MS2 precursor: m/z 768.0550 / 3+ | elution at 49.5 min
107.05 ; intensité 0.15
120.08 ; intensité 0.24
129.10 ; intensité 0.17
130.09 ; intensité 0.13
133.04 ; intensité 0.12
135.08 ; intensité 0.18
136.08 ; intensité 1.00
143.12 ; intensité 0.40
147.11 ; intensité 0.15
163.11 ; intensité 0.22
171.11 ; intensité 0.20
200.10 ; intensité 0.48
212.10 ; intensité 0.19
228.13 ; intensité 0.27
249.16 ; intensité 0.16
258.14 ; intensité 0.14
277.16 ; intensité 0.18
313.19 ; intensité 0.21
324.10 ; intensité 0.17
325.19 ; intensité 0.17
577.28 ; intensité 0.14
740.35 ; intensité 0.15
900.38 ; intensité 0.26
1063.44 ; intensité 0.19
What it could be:
- GLGLYLIQGPNLYC(+57.02)YSDVEK 90%
Modified residues: carbamidomethylation on C14; Formula: C105H160N24O32S; Matched intensity: 74%; Cleavages seen: 7 of 19; Protein match: Hemopexin (HPX, F6X1I8); Precursor neutral mass: 2301.143 Da; Peptide ends: one end was not made by the enzyme; Order taken from the database: G1-L2, L4-L12, S16-E19
Peak labels:
y1-H2O: 129.10
y1-NH3: 130.09
C(cam) immonium: 133.04
Y immonium: 136.08
a2: 143.12
y1: 147.11
b2: 171.11
internal PN: 212.10
b3: 228.13
internal LY-CO: 249.16
y2-H2O: 258.14
internal LY: 277.16
internal YC(+57.02): 324.10
internal PNL: 325.19
y5: 577.28
y6: 740.35
y7: 900.38
y8: 1063.44

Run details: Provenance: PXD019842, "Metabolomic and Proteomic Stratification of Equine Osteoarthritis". organism=Equus caballus. Sample conditions: material: synovial fluid; extract: native (no depletion). Protease: trypsin. Mass spectrometer: Q Exactive.